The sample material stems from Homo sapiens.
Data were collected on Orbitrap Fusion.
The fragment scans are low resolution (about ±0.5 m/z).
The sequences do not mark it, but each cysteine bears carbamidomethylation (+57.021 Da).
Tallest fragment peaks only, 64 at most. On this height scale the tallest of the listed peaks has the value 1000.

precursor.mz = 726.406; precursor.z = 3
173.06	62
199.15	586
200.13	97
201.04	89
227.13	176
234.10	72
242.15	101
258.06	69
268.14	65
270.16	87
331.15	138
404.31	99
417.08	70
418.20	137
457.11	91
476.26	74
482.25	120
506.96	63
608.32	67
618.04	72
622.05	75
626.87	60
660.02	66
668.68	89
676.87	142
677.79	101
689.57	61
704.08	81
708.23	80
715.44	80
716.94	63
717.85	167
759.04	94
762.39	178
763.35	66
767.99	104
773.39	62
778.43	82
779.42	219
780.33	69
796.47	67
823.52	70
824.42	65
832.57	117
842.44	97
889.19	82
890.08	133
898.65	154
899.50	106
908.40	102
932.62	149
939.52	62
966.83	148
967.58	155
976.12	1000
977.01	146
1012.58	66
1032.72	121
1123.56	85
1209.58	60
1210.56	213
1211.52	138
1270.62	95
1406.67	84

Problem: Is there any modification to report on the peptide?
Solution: Yes, a heavy SILAC label on K8, a heavy SILAC label on K12, a heavy SILAC label on K17 and a heavy SILAC label on K19.

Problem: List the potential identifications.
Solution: IISSIEQK(+8)EENK(+8)GGEDK(+8)LK(+8), near certain

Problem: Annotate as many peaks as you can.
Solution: y2 (268.14), y3 (404.31), y7 (762.39), y8 (898.65), y9 (1012.58), y9++ (506.96), y11 (1270.62), y12 (1406.67), y12++ (704.08), y13++ (767.99), y14++ (832.57), y15++ (889.19), y16++ (932.62), y16+++ (622.05), y17++ (976.12), y18++ (1032.72), b2 (227.13), b12++ (708.23), y10-H2O (1123.56), y11-H2O++ (626.87), y13-H2O++ (759.04), y14-H2O++ (823.52), a2 (199.15), y7 isotope (763.35), y8 isotope (899.50)

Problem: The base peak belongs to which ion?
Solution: The peak at m/z 976.12 belongs to y17++, i.e. the last 17 residues (SSIEQKEENKGGEDKLK), charge 2+.